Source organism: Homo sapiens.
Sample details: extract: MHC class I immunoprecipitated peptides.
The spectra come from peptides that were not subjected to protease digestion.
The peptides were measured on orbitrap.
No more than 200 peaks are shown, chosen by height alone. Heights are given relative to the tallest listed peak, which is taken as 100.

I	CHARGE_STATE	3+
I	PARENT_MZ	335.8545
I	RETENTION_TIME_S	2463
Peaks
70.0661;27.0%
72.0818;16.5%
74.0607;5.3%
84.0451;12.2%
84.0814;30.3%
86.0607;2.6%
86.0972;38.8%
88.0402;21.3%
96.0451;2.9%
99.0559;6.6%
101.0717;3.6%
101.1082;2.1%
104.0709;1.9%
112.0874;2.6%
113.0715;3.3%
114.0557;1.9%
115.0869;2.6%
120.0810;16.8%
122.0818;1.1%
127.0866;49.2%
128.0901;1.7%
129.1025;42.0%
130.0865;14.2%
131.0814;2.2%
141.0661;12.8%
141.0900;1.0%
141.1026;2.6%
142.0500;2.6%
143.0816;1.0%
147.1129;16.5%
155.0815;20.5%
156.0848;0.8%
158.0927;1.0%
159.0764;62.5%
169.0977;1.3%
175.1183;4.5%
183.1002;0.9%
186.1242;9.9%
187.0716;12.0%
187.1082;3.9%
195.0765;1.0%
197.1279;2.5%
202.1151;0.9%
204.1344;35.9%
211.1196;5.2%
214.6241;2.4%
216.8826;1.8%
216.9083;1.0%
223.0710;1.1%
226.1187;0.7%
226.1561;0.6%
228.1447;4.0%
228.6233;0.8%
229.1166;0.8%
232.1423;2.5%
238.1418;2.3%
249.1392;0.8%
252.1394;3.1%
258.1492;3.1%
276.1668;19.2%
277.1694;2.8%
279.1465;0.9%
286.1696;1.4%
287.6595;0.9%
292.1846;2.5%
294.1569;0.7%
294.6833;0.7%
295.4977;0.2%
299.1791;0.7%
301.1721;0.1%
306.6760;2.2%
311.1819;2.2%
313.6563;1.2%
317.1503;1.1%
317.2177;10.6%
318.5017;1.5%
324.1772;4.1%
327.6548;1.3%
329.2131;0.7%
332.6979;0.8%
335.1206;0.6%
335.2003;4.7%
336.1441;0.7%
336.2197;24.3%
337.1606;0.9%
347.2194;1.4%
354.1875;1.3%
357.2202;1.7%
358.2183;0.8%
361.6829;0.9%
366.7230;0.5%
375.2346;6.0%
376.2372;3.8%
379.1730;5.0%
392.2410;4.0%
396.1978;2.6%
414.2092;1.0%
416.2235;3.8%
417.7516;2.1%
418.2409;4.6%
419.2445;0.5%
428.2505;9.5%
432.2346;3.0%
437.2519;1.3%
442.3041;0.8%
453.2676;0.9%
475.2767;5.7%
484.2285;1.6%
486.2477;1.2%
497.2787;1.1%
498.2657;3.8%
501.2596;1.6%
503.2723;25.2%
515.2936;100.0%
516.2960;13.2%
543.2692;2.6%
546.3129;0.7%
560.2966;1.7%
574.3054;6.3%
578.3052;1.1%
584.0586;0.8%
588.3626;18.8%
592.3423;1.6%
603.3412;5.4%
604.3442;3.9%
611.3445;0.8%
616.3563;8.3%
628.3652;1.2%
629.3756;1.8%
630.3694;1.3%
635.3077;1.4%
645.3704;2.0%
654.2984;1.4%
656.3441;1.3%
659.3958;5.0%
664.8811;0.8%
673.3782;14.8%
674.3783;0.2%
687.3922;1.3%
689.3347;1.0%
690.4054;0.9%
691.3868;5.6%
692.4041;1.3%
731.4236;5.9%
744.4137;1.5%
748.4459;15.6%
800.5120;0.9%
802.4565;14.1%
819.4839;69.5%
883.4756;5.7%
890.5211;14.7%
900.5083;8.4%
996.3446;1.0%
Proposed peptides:
1. DAARFQIGK - very high
Modified residues: none
Chemical formula: C44H72N14O13
Precursor mass error: +1.3 ppm
From protein: Probable ATP-dependent RNA helicase DDX52 (DDX52, Q9Y2R4)
Position in protein: 24-32
Labelled peaks:
| m/z | ion |
|---|---|
| 74.0607 | y1^2 |
| 84.0451 | immonium Q-NH3 |
| 84.0814 | immonium K-NH3 |
| 86.0972 | immonium L/I |
| 88.0402 | a1 |
| 101.0717 | immonium Q |
| 101.1082 | immonium K |
| 112.0874 | immonium R-NH3 |
| 120.0810 | immonium F |
| 129.1025 | y1-H2O |
| 130.0865 | y1-NH3 |
| 147.1129 | y1 |
| 159.0764 | a2 |
| 186.1242 | y2-H2O |
| 187.0716 | b2 |
| 187.1082 | y2-NH3 |
| 204.1344 | y2 |
| 317.2177 | y3 |
| 396.1978 | b4-H2O |
| 414.2092 | b4 |
| 428.2505 | y4-NH3 |
| 432.2346 | RFQ internal |
| 437.2519 | y8-NH3^2 |
| 503.2723 | ARFQ internal |
| 543.2692 | b5-H2O |
| 592.3423 | y5 |
| 689.3347 | b6 |
| 731.4236 | y6-NH3 |
| 748.4459 | y6 |
| 802.4565 | y7-NH3 |
| 819.4839 | y7 |
| 890.5211 | y8 |